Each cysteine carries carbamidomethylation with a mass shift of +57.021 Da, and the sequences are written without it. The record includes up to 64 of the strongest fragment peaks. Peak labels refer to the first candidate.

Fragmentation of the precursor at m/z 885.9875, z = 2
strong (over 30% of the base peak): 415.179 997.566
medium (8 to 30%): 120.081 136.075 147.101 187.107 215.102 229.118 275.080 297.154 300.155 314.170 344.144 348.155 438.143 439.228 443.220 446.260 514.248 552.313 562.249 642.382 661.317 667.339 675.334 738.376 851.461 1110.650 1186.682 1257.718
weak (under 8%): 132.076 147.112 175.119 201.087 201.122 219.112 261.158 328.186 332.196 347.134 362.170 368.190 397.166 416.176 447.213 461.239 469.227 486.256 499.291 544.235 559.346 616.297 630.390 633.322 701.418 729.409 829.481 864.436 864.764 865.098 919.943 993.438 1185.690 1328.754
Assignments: 120.08 [immonium F]; 147.11 [y1]; 187.11 [a2]; 201.09 [internal EA]; 201.12 [internal VE-CO]; 215.10 [b2]; 219.11 [internal AF]; 229.12 [internal VE]; 261.16 [internal FL]; 297.15 [internal PAQ]; 300.16 [internal VEA]; 314.17 [b3]; 332.20 [internal AFL]; 344.14 [internal DVE]; 348.16 [internal EAF]; 368.19 [internal PAQA]; 415.18 [internal DVEA]; 439.23 [internal PAQAA]; 446.26 [y4]; 461.24 [internal EAFL]; 486.26 [a5]; 499.29 [y10++]; 514.25 [b5]; 552.31 [internal PAQAAI]; 559.35 [y5]; 633.32 [a6]; 661.32 [b6]; 701.42 [y7]; 729.41 [y14++]; 829.48 [y8]; 997.57 [y10]; 1110.65 [y11]; 1257.72 [y12]; 1328.75 [y13]
Rank 1: VDVEAFLPAQAAIDAIK [0.99]
Mods: none
Molecular formula: C81H131N19O25
Mass error: +2.3 ppm
Bonds covered: 11 of 16
Neutral mass: 1769.960 Da

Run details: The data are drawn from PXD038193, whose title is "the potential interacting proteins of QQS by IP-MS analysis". Derived from Arabidopsis thaliana. Enzymatic digestion was performed using trypsin. How were the spectra acquired? On LTQ, using HCD.